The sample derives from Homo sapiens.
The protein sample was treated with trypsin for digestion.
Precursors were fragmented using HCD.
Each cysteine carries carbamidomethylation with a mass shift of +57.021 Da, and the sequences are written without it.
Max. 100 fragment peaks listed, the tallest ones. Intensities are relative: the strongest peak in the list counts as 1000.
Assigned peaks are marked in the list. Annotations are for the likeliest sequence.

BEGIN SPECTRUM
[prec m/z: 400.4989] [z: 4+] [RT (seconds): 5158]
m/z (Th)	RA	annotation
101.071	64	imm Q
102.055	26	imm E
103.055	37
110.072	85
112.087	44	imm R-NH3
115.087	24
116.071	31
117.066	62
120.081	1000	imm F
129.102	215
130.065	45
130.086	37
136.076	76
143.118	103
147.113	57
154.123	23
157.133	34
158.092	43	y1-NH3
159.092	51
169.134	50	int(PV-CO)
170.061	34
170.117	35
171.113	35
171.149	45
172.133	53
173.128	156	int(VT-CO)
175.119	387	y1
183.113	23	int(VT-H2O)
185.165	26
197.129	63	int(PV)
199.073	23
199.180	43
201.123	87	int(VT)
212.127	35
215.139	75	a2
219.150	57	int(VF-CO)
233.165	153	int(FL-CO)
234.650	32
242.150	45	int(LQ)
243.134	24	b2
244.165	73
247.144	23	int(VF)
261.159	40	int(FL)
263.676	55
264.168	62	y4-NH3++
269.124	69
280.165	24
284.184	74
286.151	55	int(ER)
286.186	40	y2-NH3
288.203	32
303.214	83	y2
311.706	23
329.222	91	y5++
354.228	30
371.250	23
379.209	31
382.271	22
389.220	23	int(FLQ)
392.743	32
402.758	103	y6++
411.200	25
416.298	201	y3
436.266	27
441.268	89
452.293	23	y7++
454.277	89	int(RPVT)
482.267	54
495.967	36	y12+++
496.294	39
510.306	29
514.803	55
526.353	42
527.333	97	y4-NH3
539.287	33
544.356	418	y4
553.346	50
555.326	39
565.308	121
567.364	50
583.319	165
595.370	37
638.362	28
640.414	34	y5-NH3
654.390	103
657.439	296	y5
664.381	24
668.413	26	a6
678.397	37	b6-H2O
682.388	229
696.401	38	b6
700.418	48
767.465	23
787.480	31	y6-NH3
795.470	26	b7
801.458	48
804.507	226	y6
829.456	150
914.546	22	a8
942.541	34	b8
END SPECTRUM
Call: IERPVTVFLQLKR, confident
PTMs: none; Matched intensity: 58%; Precursor neutral mass: 1597.966 Da